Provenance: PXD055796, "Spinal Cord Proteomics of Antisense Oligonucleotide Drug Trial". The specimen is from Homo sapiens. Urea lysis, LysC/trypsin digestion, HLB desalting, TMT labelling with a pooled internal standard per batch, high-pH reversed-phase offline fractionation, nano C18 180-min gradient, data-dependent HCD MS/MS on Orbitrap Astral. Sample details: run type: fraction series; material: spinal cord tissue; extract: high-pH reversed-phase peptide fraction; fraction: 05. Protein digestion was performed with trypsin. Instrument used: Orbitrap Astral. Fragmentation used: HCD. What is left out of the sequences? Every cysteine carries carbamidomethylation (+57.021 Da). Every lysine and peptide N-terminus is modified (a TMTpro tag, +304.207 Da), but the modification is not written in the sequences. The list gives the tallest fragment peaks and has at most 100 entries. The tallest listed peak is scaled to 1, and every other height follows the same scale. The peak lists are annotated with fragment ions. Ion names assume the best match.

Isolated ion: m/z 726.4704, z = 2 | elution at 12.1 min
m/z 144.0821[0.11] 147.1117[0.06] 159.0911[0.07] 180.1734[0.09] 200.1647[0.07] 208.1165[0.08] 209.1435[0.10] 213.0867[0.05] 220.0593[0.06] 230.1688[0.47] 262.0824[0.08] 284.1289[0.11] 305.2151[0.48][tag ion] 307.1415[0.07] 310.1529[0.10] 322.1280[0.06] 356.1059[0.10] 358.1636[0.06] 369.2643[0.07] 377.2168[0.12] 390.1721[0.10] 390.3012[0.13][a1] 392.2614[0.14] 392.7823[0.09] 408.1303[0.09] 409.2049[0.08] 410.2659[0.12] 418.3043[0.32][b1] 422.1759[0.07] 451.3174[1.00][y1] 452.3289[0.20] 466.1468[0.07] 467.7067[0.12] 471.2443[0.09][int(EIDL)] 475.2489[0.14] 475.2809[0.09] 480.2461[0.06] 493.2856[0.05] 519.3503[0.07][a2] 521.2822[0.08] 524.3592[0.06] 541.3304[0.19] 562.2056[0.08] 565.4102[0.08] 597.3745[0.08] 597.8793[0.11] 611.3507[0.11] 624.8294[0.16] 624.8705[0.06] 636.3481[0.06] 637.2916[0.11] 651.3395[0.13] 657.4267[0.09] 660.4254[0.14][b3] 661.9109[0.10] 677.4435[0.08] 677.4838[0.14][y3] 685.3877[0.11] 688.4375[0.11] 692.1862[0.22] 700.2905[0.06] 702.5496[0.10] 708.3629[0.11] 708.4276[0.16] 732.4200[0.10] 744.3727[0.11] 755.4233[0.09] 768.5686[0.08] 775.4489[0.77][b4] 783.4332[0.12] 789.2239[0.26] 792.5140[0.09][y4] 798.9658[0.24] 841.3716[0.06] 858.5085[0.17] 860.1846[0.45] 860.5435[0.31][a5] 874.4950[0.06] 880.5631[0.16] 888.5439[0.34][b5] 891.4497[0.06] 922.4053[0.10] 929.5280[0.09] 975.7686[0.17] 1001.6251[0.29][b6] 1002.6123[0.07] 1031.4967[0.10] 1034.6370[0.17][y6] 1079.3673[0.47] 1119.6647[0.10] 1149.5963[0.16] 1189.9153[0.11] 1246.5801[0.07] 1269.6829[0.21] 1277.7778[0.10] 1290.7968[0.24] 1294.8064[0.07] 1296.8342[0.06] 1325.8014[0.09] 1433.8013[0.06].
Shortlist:
* LEIDLLK, likely
Neutral mass: 1450.926 Da